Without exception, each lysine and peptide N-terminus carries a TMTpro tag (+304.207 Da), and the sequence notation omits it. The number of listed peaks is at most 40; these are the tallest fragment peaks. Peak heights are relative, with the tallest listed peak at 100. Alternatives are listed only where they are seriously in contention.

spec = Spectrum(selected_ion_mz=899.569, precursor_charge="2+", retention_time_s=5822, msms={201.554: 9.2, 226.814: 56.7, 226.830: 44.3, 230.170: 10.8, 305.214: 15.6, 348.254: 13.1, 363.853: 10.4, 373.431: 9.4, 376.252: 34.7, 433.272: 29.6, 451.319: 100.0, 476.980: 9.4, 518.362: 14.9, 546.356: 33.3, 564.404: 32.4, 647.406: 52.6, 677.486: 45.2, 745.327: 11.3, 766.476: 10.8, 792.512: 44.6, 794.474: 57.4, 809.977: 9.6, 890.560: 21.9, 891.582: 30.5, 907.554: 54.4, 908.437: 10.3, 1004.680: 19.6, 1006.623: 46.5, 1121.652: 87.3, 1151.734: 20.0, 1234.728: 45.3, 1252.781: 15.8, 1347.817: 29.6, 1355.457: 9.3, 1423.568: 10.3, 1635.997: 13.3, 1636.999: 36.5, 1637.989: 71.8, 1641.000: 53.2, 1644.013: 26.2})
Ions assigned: y1 +K = 451.319 | y2 +I = 564.404 | y3 +L = 677.486 | y4 +D = 792.512 | y5 +V = 891.582 | y7 +FL = 1151.734 | y8 +T = 1252.781 | b1 +A = 376.252 | b2 +G = 433.272 | b3 +L = 546.356 | b4 +T = 647.406 | b5 +F = 794.474 | b6 +L = 907.554 | b7 +V = 1006.623 | b8 +D = 1121.652 | b9 +L = 1234.728 | b10 +I = 1347.817 | a1 = 348.254 | a3 = 518.362 | a5 = 766.476 | precursor-18(2+) = 890.560 | intact tag = 305.214
What it could be:
1. AGLTFLVDLIK, very high, 99%
PTMs: only the fixed ones | Chemical formula: C73[13C]14H146N14[15N]4O21 | Explained intensity: 66% | Bonds covered: 10 of 10 | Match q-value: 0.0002 | From protein: Maltose/maltodextrin-binding periplasmic protein (malE, P0AEX9) | Residues: 216-226 | Organism: Escherichia coli | Observed mass: 1797.123 Da | Stretches of unproven order: none

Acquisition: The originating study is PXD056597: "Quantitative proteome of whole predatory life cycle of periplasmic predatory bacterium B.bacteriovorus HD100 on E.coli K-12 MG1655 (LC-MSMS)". Organism(s): Bdellovibrio bacteriovorus HD100. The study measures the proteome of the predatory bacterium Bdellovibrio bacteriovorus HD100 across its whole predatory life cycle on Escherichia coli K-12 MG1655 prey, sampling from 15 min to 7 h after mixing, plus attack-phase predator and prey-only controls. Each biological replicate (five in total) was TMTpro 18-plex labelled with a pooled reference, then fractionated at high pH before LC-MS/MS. Conditions of this sample: strain: HD100 and K-12 MG1655; material: cell pellet; genotype: wild type; medium: Ca/HEPES buffer. The digestion used trypsin. Which instrument? Orbitrap Fusion Lumos.